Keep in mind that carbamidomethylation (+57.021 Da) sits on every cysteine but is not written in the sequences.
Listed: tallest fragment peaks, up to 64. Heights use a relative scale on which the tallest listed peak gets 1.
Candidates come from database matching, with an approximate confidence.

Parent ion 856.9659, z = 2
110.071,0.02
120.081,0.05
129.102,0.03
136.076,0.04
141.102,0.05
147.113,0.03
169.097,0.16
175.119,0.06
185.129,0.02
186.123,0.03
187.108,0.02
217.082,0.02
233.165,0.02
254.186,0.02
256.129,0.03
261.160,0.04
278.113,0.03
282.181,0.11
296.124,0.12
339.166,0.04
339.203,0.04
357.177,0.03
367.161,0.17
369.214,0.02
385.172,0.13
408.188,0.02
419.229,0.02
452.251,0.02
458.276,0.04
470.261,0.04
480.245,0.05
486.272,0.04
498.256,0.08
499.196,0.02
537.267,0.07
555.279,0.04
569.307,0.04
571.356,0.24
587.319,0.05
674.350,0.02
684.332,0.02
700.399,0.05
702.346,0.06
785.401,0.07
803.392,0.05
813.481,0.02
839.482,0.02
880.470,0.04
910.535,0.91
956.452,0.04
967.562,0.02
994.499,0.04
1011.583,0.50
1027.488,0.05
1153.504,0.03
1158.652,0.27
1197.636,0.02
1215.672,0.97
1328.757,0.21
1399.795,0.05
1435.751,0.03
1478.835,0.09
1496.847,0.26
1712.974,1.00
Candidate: ESPALGFTPLEPSVLR [confident]
Molecular formula: C78H125N19O24
Calculated mass: 1711.9145 Da
Precursor error: +1.6 ppm
Intensity explained: 74%
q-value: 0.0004
Assignments:
120.08	imm. F
141.10	PA-CO internal
169.10	PA internal
175.12	y1
185.13	AL internal
187.11	SV internal
217.08	b2
256.13	SPA internal
282.18	PAL internal
296.12	b3-H2O
339.20	PALG internal
357.18	a4
367.16	b4-H2O
369.21	SPAL internal
385.17	b4
419.23	LGFT internal
470.26	a5
480.25	b5-H2O
486.27	PALGF internal
498.26	b5
537.27	b6-H2O
555.28	b6
571.36	y5
587.32	PALGFT internal
674.35	a7
684.33	b7-H2O
700.40	y6
702.35	b7
803.39	b8
813.48	y7
910.54	y8
1011.58	y9
1158.65	y10
1215.67	y11
1328.76	y12
1399.80	y13
1478.84	y14-H2O
1496.85	y14

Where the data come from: Taxon: Nicotiana benthamiana. Sample details: material: leaf nuclear fractions and isolated Cajal bodies; extract: fluorescence-activated sorted nuclei and particles, crosslink reversed; method: label-free, Orbitrap Exploris 480, top20 HCD; pooled peak list. Digestion enzyme: trypsin. The peak lists were processed by MaxQuant, which moves fragments of known charge to their 1+ m/z.